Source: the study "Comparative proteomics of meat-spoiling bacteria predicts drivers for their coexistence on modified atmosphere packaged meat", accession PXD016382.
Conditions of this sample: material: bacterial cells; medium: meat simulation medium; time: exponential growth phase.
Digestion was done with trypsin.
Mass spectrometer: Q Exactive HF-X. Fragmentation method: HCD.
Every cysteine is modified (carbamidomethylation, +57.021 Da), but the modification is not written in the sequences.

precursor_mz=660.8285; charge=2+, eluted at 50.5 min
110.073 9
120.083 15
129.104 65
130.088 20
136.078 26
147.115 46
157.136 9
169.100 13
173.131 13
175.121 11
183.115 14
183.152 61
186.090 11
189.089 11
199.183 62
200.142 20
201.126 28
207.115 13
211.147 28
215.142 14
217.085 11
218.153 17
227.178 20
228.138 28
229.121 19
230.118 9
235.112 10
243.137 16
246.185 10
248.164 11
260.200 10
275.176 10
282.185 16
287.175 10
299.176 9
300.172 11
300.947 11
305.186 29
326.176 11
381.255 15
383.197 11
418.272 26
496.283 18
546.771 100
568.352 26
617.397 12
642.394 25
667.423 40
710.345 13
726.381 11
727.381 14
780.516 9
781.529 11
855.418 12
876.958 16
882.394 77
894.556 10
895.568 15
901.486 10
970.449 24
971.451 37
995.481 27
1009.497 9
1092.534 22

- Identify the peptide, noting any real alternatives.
  LDPLGDFSEEAK (confident, 99%)

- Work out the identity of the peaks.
  120.083 [Imm-F] | 129.104 [y1-H2O+] | 130.088 [y1-NH3+] | 147.115 [y1+] | 200.142 [y2-H2O+] | 201.126 [a2+] | 218.153 [y2+] | 229.121 [b2+] | 326.176 [b3+] | 383.197 [int. DPLG] | 496.283 [b5+] | 546.771 [y10++] | 710.345 [y6+] | 882.394 [y8+] | 995.481 [y9+] | 1092.534 [y10+]